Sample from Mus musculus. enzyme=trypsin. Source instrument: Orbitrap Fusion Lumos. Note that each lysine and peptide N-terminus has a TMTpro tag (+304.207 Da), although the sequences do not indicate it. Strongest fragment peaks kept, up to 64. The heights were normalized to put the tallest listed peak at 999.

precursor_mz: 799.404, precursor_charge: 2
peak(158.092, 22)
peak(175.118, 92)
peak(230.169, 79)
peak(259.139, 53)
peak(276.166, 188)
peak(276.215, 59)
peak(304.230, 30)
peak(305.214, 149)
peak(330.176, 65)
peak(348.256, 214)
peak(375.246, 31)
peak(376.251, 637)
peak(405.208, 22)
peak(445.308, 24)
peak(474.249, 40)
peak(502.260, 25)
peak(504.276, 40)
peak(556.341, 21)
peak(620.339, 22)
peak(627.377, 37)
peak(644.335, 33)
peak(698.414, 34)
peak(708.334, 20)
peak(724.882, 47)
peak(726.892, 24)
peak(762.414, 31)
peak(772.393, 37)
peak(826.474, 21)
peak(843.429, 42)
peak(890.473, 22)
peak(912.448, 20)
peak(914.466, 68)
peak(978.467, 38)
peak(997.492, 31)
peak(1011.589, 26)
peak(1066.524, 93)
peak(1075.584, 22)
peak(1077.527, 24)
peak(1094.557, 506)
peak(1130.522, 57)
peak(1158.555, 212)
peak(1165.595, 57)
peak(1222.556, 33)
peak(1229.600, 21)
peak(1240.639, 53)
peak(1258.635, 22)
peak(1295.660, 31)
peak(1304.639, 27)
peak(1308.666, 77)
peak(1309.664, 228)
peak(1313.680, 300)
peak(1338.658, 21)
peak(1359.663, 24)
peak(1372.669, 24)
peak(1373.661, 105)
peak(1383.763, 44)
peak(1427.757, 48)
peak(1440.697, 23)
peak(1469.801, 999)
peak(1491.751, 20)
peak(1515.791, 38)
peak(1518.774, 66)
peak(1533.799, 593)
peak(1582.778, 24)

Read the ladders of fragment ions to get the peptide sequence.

The precursor m/z of 799.404 at charge 2+ translates to a neutral mass of 1596.793 Da.

Beginning at water plus a proton (19.018), read the y ions from the C-terminus:
y1 175.118: +156.100 = R
y2 276.166: +101.048 = T
y3 405.208: +129.042 = E
y4 504.276: +99.068 = V
y6 708.334: +204.058 = possibly C + T, or G + M(+15.99) (order not shown)
y? 978.467: +270.133 = possibly N + R (order not shown)
y? 1222.556: +244.089 = possibly D + E, or M(+15.99) + P (order not shown)
Mass difference, last y ion to MH+: 375.24 = A with the terminal +304.21

Stepping through the b ions from the N-terminus, beginning from a proton (1.007):
b1 376.251: +375.244 = A with the terminal +304.21
b3 620.339: +244.088 = possibly D + E, or M(+15.99) + P (order not shown)
b5 762.414: +142.075 = possibly A + A
b6 890.473: +128.059 = Q

From these steps alone: A{244.088}{142.075}Q{204.058}VETR.

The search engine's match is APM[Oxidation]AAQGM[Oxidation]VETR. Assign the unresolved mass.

PM[Oxidation] weighs 244.088, for the gap of 244.088.
AA weighs 142.074, for the gap of 142.075.
GM[Oxidation] weighs 204.057, for the gap of 204.058.
Calculated mass 1596.792 Da; observed 1596.793 Da.

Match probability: 0.99
Fragment ions:
  175.12 y1 +R
  276.17 y2 +T
  405.21 y3 +E
  504.28 y4 +V
  708.33 y6 +GM[Oxidation]
  978.47 y9 +AAQ
  1222.56 y11 +PM[Oxidation]
  376.25 b1 +A
  620.34 b3 +PM[Oxidation]
  762.41 b5 +AA
  890.47 b6 +Q
  158.09 y1-NH3
  259.14 y2-NH3
  644.34 y6-CH4SO
  772.39 y7-CH4SO
  843.43 y8-CH4SO
  914.47 y9-CH4SO
  1158.56 y11-CH4SO
  556.34 b3-CH4SO
  627.38 b4-CH4SO
  698.41 b5-CH4SO
  826.47 b6-CH4SO
  1258.64 b10-CH4SO
  1304.64 b10-H2O
  348.26 a1
  445.31 a2
  305.21 whole tag